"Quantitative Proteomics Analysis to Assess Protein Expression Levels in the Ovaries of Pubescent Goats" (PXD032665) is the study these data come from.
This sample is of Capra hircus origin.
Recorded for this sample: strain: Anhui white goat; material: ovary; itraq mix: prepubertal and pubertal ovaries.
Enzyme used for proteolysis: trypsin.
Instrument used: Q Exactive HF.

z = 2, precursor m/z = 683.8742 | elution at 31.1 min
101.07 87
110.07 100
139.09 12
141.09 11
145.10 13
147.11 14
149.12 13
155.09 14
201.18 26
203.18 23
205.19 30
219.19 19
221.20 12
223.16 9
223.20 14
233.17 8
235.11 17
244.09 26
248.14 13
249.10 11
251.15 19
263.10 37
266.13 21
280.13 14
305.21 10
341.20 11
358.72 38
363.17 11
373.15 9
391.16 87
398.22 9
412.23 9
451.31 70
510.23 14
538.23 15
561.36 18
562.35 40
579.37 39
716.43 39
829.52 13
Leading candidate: FDQFLHQK[iTRAQ8plex]
Confidence in the match: near certain
Other candidates: none close
Mods: an iTRAQ 8-plex tag on K8 | Formula: C57[13C]7H95N16[15N]O16 | Mass error: -0.7 ppm | Bond coverage: 6 of 7 | Protein match: Receptor expression-enhancing protein (REEP5, A0A452FH01) | Residues: 9-16 | Protein's organism: Capra hircus | Residues the ladder does not order: F1-D2
Peak annotations:
101.07 87 immonium Q
110.07 100 immonium H
139.09 12 ?
141.09 11 ?
145.10 13 ?
147.11 14 ?
149.12 13 ?
155.09 14 ?
201.18 26 ?
203.18 23 ?
205.19 30 ?
219.19 19 ?
221.20 12 ?
223.16 9 internal LH-CO
223.20 14 ?
233.17 8 ?
235.11 17 a2
244.09 26 internal DQ
248.14 13 ?
249.10 11 ?
251.15 19 internal LH
263.10 37 b2
266.13 21 internal HQ
280.13 14 ?
305.21 10 intact tag
341.20 11 ?
358.72 38 ?
363.17 11 a3
373.15 9 b3-H2O
391.16 87 b3
398.22 9 internal FLH
412.23 9 ?
451.31 70 y1
510.23 14 a4
538.23 15 b4
561.36 18 y2-H2O
562.35 40 y2-NH3
579.37 39 y2
716.43 39 y3
829.52 13 y4